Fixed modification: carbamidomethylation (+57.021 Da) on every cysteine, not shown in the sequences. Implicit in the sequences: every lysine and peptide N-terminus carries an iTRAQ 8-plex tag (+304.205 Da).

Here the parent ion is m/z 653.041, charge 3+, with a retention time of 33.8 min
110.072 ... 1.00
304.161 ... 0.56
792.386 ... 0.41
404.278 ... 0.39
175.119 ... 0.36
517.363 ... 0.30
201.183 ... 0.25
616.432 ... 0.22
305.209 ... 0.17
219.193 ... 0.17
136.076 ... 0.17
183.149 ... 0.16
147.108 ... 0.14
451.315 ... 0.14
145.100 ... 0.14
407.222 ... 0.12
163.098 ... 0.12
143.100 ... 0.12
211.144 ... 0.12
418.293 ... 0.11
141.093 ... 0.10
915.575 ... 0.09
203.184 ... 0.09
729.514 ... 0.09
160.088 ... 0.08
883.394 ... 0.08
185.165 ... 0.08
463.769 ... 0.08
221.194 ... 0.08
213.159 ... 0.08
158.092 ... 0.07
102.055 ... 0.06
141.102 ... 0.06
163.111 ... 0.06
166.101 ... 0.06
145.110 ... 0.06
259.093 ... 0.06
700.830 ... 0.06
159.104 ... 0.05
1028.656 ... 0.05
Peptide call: VIVIEGLHPLYDER, 99%
Intensity explained: 66% | Residues the ladder does not order: E5-G6, P9-D12
Fragment annotation: 175.119 y1; 304.161 y2; 792.386 y6; 404.278 b1; 517.363 b2; 616.432 b3; 729.514 b4; 915.575 b6; 1028.656 b7; 158.092 y1-NH3; 183.149 int PL-CO; 185.165 int IV-CO; 211.144 int PL; 213.159 int IV; 102.055 immonium E; 110.072 immonium H; 136.076 immonium Y; 305.209 intact tag

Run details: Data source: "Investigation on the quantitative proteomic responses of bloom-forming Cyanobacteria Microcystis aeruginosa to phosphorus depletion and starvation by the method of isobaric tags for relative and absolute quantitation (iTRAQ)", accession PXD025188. Sample origin: Microcystis aeruginosa. Sample conditions: strain: FACHB-905; material: cells; medium: BG-11 with varied phosphorus; time: 7 days; mixed conditions: phosphorus 5.4 mg/L (2 replicates), 0.054 mg/L (3 replicates), 0 mg/L (3 replicates); fraction: SCX fraction 10. Proteins were cut into peptides with trypsin. Mass spectrometer Q Exactive HF, fragmentation HCD.